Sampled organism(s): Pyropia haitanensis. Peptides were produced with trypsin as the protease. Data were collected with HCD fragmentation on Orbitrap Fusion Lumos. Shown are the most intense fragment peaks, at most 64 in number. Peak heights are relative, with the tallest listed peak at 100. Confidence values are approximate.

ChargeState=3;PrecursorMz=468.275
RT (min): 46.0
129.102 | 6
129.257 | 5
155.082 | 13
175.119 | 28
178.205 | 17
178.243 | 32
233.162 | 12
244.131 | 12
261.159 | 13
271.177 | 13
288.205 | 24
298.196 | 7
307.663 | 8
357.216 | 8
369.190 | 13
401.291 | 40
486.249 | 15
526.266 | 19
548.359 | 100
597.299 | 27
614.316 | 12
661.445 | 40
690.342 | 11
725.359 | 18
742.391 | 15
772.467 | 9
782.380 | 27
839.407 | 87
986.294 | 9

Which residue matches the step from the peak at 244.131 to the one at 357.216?
The gap is 113.085, which matches leucine or isoleucine (L/I), residue mass 113.084.

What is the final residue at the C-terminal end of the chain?
Arginine, R.

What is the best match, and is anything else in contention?
DKLEQQLFLIR, very strong

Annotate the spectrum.
y1 = 175.119, y2 = 288.205, y3 = 401.291, y4 = 548.359, y5 = 661.445, b2 = 244.131, b3 = 357.216, b5 = 614.316, b5^2+ = 307.663, y2-NH3 = 271.177, b6-NH3 = 725.359, int(LF) = 261.159

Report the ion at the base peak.
Ion: y4. m/z: 548.359. Corresponds to the last 4 residues (FLIR), charge 1+.